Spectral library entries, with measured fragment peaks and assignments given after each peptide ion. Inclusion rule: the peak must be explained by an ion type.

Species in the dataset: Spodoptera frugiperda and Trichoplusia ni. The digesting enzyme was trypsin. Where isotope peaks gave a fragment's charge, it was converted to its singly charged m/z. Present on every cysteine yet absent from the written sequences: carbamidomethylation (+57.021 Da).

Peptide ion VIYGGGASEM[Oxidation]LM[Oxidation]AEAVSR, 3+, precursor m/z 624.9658
136.076 30 imm Y
172.072 3 internal GGG
175.120 10 y1
185.165 100 a2
213.160 40 b2
221.092 7 internal YG
243.109 7 internal GGGA
245.125 2 y2-NH3
259.076 3 internal EM[Oxidation]-H2O
262.151 24 y2
272.127 2 internal AEA
277.087 3 internal EM[Oxidation]
278.115 3 internal YGG
361.220 15 y3
364.121 3 internal SEM[Oxidation]
432.256 39 y4
488.255 3 y9-CH4SO^2
520.251 2 y9^2
561.301 32 y5
632.337 80 y6
715.376 35 y7-CH4SO
779.374 55 y7
828.462 19 y8-CH4SO
892.455 33 y8
975.494 14 y9-CH4SO
981.437 7 b10
1039.489 17 y9
1104.541 11 y10-CH4SO
1255.575 17 y11
1596.734 14 y16-CH4SO
Confidence in the match: 99%